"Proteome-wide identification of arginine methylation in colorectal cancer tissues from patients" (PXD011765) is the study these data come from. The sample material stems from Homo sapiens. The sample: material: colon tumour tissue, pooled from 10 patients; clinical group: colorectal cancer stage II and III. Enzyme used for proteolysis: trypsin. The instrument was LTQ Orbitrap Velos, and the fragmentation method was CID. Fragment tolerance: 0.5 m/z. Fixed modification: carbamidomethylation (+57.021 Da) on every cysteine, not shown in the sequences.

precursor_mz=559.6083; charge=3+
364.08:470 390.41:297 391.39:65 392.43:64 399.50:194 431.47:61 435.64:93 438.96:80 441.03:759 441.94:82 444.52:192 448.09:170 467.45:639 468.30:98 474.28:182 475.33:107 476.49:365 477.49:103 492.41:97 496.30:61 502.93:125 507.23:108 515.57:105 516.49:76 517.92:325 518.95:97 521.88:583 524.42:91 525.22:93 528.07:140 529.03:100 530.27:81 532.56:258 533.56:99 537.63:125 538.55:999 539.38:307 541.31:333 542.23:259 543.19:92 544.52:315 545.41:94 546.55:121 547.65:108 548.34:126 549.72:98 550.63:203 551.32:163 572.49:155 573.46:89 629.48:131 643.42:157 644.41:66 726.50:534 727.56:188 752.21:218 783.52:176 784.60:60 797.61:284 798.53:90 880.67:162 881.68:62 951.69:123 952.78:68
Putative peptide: GGPM(ox)R(me)GGPGPGPGPYHR (99%)
Molecular formula: C72H109N25O20S | Theoretical neutral mass: 1675.8001 Da | Precursor mass error: +1.7 ppm | Matched intensity: 53%
Assignments:
441.03: y8^2
467.45: b11-H2O^2
521.88: y15^3
726.50: y6
364.08: y6^2
476.49: b11^2
517.92: y10^2
544.52: b13-H2O^2
797.61: b9
752.21: b16^2
399.50: b9^2
727.56: y6 isotope
783.52: y7
448.09: b10^2
880.67: y8
643.42: b7
572.49: y4
629.48: y5
951.69: b11
546.55: y11^2
525.22: b12^2
798.53: b9 isotope
952.78: b11 isotope
644.41: b7 isotope
881.68: y8 isotope
784.60: y7 isotope